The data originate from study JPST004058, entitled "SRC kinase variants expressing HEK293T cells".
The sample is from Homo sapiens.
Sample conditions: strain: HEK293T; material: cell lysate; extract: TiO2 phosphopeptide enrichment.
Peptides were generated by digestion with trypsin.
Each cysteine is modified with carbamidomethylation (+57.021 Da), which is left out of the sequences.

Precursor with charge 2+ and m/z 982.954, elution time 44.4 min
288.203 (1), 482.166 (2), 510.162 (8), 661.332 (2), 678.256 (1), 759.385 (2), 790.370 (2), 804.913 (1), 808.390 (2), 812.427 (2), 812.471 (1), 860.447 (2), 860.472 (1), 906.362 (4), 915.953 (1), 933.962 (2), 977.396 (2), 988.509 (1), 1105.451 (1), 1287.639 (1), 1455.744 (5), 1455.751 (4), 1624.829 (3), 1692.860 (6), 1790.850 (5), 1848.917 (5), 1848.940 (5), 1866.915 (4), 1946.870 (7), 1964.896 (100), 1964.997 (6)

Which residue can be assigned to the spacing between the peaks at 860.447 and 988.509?
Measured gap 128.062 versus residue mass 128.059: a match to glutamine (Q).

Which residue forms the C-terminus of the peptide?
R, arginine.

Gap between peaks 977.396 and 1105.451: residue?
gap=128.055; residue=glutamine (Q); residue mass=128.059

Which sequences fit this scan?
{"SSS[+79.9663]PAPADIAQTVQEDLR": 0.85, "S[+79.9663]SSPAPADIAQTVQEDLR": 0.10}

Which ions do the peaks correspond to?
1964.896 = precursor, 510.162 = b(5), 1692.860 = y(16)-H3PO4, 1455.744 = y(13), 1790.850 = y(16), 906.362 = b(9), 860.447 = y(7), 933.962 = precursor-H3PO4++, 482.166 = a(5), 759.385 = y(6), 808.390 = b(9)-H3PO4, 812.427 = y(15)++, 977.396 = b(10), 988.509 = y(8), 1287.639 = y(11), 1105.451 = b(11), 678.256 = b(7), 288.203 = y(2)

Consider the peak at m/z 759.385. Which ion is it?
The peak at m/z 759.385 comes from y(6), that is, the last 6 residues (VQEDLR), charge 1+.